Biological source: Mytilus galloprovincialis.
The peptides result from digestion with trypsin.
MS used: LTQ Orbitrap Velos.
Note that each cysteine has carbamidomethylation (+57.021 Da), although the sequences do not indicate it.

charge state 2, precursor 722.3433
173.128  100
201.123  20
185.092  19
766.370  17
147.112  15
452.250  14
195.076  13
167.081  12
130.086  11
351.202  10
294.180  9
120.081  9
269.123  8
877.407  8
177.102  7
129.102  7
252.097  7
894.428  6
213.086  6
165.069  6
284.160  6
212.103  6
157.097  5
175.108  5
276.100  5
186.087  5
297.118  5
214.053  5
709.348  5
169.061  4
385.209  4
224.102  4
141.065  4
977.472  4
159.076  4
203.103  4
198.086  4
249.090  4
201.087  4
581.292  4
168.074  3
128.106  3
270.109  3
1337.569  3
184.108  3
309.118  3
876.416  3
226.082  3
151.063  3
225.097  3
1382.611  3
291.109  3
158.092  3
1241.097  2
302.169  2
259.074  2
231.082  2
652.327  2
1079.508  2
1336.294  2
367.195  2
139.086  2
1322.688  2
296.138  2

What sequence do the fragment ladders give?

For the precursor at m/z 722.3433 in charge state 2+, the neutral mass is 1442.672 Da.

From the C-terminus, the y series, with water plus one proton (19.018) as its origin:
y1 147.112: +128.094 = K
y2 294.180: +147.068 = F
y3 351.202: +57.022 = G
y4 452.250: +101.048 = T
y5 581.292: +129.042 = E
y6 652.327: +71.035 = A
y7 709.348: +57.021 = G
y8 766.370: +57.022 = G
y9 894.428: +128.058 = Q
Beyond the last y ion, up to the whole peptide (MH+): 549.25 = a gap (residues unknown)

Starting from a proton (1.007), the b series reads from the N-terminus:
b2 201.123: +200.116 = perhaps L/I + S, or T + V (order unknown)
b3 302.169: +101.046 = T

From b 302.169, y 894.428 and the neutral mass: 248.09 = perhaps M(+15.99) + T (order unknown)

These steps get as far as [200.116 Da]T[248.09 Da]QGGAETGFK, leaving the gaps open.

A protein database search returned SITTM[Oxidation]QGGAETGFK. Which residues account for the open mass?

SI weighs 200.116, for the gap of 200.116.
TM[Oxidation] weighs 248.083, for the gap of 248.09.
Calculated mass 1442.671 Da; observed 1442.672 Da.

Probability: 99%
Fragment annotation:
120.081  imm F
129.102  y1-H2O+
130.086  y1-NH3+
141.065  TG-H2O internal
147.112  y1+
158.092  QG-CO internal
159.076  TG internal
173.128  a2+
175.108  TT-CO internal
185.092  TT-H2O internal
186.087  QG internal
201.087  AE internal
201.123  b2+
203.103  TT internal
249.090  TM[Oxidation] internal
276.100  M[Oxidation]Q internal
284.160  b3-H2O+
294.180  y2+
302.169  b3+
351.202  y3+
385.209  b4-H2O+
452.250  y4+
581.292  y5+
652.327  y6+
709.348  y7+
766.370  y8+
876.416  y9-H2O+
877.407  y9-NH3+
894.428  y9+